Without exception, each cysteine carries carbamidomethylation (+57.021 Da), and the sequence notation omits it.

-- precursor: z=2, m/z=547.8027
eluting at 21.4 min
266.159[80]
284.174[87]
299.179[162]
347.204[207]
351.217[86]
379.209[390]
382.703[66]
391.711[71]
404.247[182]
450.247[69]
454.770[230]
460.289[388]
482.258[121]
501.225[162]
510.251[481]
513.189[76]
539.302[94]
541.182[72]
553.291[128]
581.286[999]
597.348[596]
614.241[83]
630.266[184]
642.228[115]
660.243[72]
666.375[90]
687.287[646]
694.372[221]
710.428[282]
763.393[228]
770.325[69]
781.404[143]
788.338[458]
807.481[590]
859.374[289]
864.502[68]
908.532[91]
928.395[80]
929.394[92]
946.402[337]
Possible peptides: {"GETPLHLATR": 0.99}
Elemental formula: C47H79N15O15
Calculated monoisotopic mass: 1093.5880 Da
Bond coverage: 6 of 9
Measured neutral mass: 1093.591 Da
Residues whose order the peaks leave open: G1-E2, A8-R10
Assigned peaks:
  299.179 y5^2+
  347.204 y3
  404.247 y7^2+
  454.770 y8^2+
  460.289 y4
  597.348 y5
  710.428 y6
  807.481 y7
  908.532 y8
Apparently also in the isolation window: HAGLMAISATGEGCHK (3+), giving y2 284.174, b4 379.209, y4 501.225, b5 510.251, b6 581.286, y5 630.266, y6 687.287, b7 694.372, b8 781.404, y7 788.338, y8 859.374, y9 946.402

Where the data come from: The biological material was derived from Adineta vaga. Conditions of this sample: material: whole animal soluble protein extract. Digest: trypsin. Source instrument: timsTOF Pro.